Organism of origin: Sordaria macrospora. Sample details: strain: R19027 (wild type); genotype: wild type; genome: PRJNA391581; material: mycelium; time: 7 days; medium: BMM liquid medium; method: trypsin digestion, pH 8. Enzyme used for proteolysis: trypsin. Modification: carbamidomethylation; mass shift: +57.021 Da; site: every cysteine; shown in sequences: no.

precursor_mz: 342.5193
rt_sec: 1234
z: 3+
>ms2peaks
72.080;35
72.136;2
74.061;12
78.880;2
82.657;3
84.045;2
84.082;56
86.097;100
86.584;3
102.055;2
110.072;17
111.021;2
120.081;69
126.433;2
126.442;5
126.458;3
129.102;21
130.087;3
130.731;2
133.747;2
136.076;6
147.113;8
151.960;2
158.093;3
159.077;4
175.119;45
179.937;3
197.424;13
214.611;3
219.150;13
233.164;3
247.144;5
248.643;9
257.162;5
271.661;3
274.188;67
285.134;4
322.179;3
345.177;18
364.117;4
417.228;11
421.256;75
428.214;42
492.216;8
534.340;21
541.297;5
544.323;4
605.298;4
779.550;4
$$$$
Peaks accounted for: y1 +R (175.119); y2 +V (274.188); y3 +F (421.256); y4 +L (534.340); b3 +KSE (345.177); b4 +M(+15.99) (492.216); b5 +L (605.298); y1-NH3 (158.093); y2-NH3 (257.162); b4-CH4SO (428.214); b5-CH4SO (541.297); int(FV-CO) (219.150); int(FV) (247.144); int(SEM(+15.99)) (364.117); imm(V) (72.080); imm(E-H2O) (84.045); imm(K-NH3) (84.082); imm(L/I) (86.097); imm(E) (102.055); imm(F) (120.081)
Match: KSEM(+15.99)LFVR (99%)
Monoisotopic mass: 1024.5376 Da | Precursor mass error: -1.4 ppm | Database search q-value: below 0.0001 | Observed mass: 1024.536 Da